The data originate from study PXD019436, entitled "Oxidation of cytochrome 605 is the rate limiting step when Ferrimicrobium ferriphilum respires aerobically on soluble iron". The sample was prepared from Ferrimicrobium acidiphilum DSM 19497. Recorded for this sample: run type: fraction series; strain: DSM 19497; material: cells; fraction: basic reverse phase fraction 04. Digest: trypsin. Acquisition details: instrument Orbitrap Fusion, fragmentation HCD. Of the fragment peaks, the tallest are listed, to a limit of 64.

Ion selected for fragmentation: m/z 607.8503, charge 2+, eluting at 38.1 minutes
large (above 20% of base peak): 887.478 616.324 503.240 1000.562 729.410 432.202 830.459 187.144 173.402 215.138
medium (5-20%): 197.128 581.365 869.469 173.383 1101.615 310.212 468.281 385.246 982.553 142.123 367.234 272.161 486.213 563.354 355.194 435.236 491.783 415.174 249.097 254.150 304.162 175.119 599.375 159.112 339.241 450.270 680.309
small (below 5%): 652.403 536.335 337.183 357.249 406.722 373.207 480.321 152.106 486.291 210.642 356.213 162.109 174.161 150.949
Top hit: LTLGTLLAPC[+57.0215]R
Conf.: very high
Modifications: carbamidomethylation on C10; Elemental formula: C53H95N15O15S; Error: +0.6 ppm; Intensity explained: 84%; Source protein: FeS cluster assembly protein SufD (sufD, A0A0D8FYZ7); Species: Ferrimicrobium acidiphilum; Neutral mass: 1213.686 Da; Cleavage: one end was not made by the enzyme; Residues whose order the peaks leave open: P9-C10
Annotation: 175.119 is y1 | 187.144 is a2 | 197.128 is b2-H2O | 215.138 is b2 | 254.150 is internal TLG-H2O | 272.161 is internal TLG | 310.212 is b3-H2O | 357.249 is a4 | 367.234 is b4-H2O | 373.207 is internal TLGT | 385.246 is b4 | 406.722 is y7-H2O^2+ | 415.174 is y3-NH3 | 432.202 is y3 | 435.236 is y8-H2O^2+ | 468.281 is b5-H2O | 486.213 is y4-NH3 | 486.291 is b5 | 491.783 is y9-H2O^2+ | 503.240 is y4 | 581.365 is b6-H2O | 599.375 is b6 | 616.324 is y5 | 729.410 is y6 | 830.459 is y7 | 869.469 is y8-H2O | 887.478 is y8 | 982.553 is y9-H2O | 1000.562 is y9 | 1101.615 is y10